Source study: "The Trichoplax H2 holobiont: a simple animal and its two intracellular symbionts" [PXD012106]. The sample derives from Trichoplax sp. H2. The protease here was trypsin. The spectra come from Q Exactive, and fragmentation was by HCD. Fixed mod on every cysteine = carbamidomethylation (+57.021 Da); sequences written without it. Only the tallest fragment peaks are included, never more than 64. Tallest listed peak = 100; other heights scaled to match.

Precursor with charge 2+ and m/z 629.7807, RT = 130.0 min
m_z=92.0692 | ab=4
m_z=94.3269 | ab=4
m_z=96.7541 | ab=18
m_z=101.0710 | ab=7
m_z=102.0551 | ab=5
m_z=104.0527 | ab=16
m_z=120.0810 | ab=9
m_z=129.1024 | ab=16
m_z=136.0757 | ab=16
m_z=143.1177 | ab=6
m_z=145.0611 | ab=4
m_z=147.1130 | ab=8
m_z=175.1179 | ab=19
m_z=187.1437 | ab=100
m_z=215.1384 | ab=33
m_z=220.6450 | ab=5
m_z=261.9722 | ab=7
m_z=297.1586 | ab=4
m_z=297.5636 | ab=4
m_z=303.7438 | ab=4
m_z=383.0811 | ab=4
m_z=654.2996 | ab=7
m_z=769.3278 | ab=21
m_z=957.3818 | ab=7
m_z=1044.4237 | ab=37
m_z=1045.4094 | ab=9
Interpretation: TLSGMDGYCVR (prob. 99%)
Chemical formula: C51H83N15O18S2 | Calculated monoisotopic mass: 1257.5482 Da | Mass error: -1.1 ppm | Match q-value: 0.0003 | From protein: T-complex protein 1 subunit delta (TRIADDRAFT_63418, B3SAB2) | Residues: 435-445 | Order not fixed by the main ion series: T1-L2, G4-M5, G7-V10
Assignments: imm M at 104.0527 | imm Y at 136.0757 | internal SG at 145.0611 | y1 at 175.1179 | a2 at 187.1437 | b2 at 215.1384 | y5 at 654.2996 | y6 at 769.3278 | y8 at 957.3818 | y9 at 1044.4237